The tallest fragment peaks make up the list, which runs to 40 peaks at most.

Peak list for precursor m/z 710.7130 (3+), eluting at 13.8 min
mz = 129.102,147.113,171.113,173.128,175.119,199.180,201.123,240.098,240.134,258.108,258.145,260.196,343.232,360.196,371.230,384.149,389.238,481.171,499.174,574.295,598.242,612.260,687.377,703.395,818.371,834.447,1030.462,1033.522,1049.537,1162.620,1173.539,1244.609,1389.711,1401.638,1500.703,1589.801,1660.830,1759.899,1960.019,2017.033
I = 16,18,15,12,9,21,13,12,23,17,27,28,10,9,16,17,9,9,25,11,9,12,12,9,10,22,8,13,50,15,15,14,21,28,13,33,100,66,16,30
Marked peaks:
ion	m/z
y1	147.113
y2	260.196
y3	389.238
y11	1389.711
y13	1589.801
y14	1660.830
y15	1759.899
y17	1960.019
y18	2017.033
b2	171.113
b3	258.145
b4	371.230
y1-H2O	129.102
b3-H2O	240.134
a4	343.232
int. SL-CO	173.128
int. SL	201.123
Top candidate: LGSLVAAEWRPEEGFVELK
Conf.: secure, 99%
Formula: C98H152N24O29
Theoretical neutral mass: 2129.1157 Da
Precursor error: +0.7 ppm
Explained intensity: 56%

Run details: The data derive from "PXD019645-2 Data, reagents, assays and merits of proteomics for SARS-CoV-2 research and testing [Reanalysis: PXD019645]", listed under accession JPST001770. Proteolysis: trypsin. Instrument used: Orbitrap Fusion Lumos.